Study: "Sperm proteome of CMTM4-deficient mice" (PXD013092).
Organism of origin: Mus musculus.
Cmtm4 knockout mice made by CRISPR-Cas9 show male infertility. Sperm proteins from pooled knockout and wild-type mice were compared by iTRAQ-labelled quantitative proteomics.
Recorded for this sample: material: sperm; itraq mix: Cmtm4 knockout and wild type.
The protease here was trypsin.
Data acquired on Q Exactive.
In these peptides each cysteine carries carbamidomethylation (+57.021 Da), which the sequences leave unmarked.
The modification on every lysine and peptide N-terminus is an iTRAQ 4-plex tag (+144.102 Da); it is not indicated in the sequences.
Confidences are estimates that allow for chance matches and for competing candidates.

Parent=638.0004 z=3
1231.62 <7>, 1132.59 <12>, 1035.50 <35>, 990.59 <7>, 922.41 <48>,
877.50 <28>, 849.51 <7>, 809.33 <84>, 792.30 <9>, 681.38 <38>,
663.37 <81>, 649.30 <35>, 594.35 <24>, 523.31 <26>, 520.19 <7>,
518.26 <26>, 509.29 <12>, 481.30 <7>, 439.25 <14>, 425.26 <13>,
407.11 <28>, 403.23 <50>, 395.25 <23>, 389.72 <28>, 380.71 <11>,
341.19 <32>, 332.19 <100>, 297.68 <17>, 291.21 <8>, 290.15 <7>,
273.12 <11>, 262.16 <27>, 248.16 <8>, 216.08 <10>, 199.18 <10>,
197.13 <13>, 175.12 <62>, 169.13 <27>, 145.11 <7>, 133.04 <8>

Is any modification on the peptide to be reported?
Negative.

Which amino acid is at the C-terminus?
That is arginine (R).

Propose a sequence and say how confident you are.
1. LHQASPVLICMDIDR [99%]

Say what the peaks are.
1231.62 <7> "y10", 1132.59 <12> "?", 1035.50 <35> "y8", 990.59 <7> "b8", 922.41 <48> "y7",
877.50 <28> "b7", 849.51 <7> "a7", 809.33 <84> "y6", 792.30 <9> "y6-NH3", 681.38 <38> "b5",
663.37 <81> "b5-H2O", 649.30 <35> "y5", 594.35 <24> "b4", 523.31 <26> "b3", 520.19 <7> "ICMD internal",
518.26 <26> "y4", 509.29 <12> "?", 481.30 <7> "?", 439.25 <14> "b7^2+", 425.26 <13> "?",
407.11 <28> "CMD internal", 403.23 <50> "y3", 395.25 <23> "b2", 389.72 <28> "b6^2+", 380.71 <11> "b6-H2O^2+",
341.19 <32> "b5^2+", 332.19 <100> "b5-H2O^2+", 297.68 <17> "b4^2+", 291.21 <8> "?", 290.15 <7> "y2",
273.12 <11> "y2-NH3", 262.16 <27> "b3^2+", 248.16 <8> "?", 216.08 <10> "?", 199.18 <10> "?",
197.13 <13> "PV internal", 175.12 <62> "y1", 169.13 <27> "PV-CO internal", 145.11 <7> "whole tag", 133.04 <8> "C(cam) immonium"

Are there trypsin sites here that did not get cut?
No.